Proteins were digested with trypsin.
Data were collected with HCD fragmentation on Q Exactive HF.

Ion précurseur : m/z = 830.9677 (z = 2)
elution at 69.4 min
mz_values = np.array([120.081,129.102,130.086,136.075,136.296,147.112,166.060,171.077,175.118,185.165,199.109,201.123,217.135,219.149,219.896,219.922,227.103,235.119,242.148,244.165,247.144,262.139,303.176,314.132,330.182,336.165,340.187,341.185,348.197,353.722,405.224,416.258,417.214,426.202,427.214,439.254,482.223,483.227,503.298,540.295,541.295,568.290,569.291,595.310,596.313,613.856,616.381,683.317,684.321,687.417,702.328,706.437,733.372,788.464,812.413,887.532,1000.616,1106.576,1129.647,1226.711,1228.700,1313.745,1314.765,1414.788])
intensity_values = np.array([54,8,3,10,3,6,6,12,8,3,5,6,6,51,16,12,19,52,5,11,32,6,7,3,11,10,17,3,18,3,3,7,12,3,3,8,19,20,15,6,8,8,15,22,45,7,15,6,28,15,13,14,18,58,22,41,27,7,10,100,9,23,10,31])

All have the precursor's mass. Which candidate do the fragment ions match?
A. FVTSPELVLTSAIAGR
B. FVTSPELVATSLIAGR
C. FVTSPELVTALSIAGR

C - FVTSPELVTALSIAGR. Looking at matched b and y ions, we get 13 for A, 14 for B and 16 for C.

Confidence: 99%
Interpreted peaks: 120.081 is imm(F), 175.118 is y1, 199.109 is int PE-28, 201.123 is int VT, 219.149 is a2, 227.103 is int PE, 242.148 is int IAG, 247.144 is b2, 303.176 is y3, 330.182 is b3-18, 340.187 is int PEL, 348.197 is b3, 416.258 is y4, 417.214 is b4-18, 439.254 is int PELV, 503.298 is y5, 613.856 is y12^2+, 616.381 is y6, 687.417 is y7, 788.464 is y8, 887.532 is y9, 1000.616 is y10, 1129.647 is y11, 1226.711 is y12, 1313.745 is y13, 1414.788 is y14